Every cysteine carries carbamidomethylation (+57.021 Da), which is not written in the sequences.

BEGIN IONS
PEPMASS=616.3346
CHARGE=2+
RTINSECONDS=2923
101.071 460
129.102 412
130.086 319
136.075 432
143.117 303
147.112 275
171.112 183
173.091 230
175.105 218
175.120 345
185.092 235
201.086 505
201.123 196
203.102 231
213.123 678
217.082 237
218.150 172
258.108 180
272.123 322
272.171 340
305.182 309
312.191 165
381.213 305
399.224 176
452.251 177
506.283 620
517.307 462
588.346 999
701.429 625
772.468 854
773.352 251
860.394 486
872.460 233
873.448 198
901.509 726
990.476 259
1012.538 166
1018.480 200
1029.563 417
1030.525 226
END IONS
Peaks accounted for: 588.346 [y6], 772.468 [y8], 901.509 [y9], 701.429 [y7], 506.283 [y10-H2O²⁺], 201.086 [internal EA], 517.307 [y5], 101.071 [Imm-Q], 1029.563 [y10], 175.120 [y1], 143.117 [internal GI-CO], 185.092 [b2-H2O], 203.102 [b2], 173.091 [internal AT], 175.105 [a2], 171.112 [internal GI], 258.108 [internal QE], 1012.538 [y10-NH3]
Rank 1: TTQEALAATGIR
Confidence: firm, 99%
Alternative assignments: n/a
Molecular formula: C51H90N16O19
Monoisotopic mass: 1230.6568 Da
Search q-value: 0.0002
Organism: Marchantia polymorpha
Observed mass: 1230.655 Da
Order not shown by the fragments: A8-I11

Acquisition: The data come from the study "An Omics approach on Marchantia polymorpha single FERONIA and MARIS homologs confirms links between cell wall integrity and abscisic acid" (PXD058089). Origin (species): Marchantia polymorpha. Experimental condition: run type: fraction series; material: thallus with rhizoids; pooled conditions: Tak-1, Tak-2, Mpfer-1, Mpmri-1; extract: strong cation exchange fractionation; fraction: SCX fraction 5. Proteins were proteolysed with trypsin. The instrument was Q Exactive Plus, and the fragmentation method was HCD.